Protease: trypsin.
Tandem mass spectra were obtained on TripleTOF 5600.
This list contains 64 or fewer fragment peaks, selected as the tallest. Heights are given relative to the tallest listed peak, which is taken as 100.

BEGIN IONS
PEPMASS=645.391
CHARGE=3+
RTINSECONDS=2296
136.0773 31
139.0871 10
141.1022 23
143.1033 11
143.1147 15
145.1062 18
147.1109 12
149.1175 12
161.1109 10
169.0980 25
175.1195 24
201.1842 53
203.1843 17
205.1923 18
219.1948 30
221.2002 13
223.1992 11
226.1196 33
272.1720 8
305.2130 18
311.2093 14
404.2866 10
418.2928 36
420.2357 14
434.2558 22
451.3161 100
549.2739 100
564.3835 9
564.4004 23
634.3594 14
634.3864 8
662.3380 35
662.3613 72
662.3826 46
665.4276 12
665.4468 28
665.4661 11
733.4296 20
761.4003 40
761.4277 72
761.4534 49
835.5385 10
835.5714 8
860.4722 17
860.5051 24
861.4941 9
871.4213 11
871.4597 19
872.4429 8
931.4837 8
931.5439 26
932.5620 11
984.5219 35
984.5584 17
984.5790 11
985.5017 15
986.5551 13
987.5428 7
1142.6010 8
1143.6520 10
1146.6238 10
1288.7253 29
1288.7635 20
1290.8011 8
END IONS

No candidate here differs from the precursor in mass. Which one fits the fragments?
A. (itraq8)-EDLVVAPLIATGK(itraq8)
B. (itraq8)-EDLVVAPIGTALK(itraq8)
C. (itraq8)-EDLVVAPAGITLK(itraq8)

Answer: C
Matching b and y ions: 7 for A, 8 for B and 10 for C.

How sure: high, 99%
Peak labels: 226.1196 = int PAG; 305.2130 = intact tag; 434.2558 = b(1); 451.3161 = y(1); 549.2739 = b(2); 564.4004 = y(2); 634.3594 = a(3); 662.3613 = b(3); 665.4468 = y(3); 761.4277 = b(4); 835.5714 = y(5); 860.5051 = b(5); 931.5439 = b(6)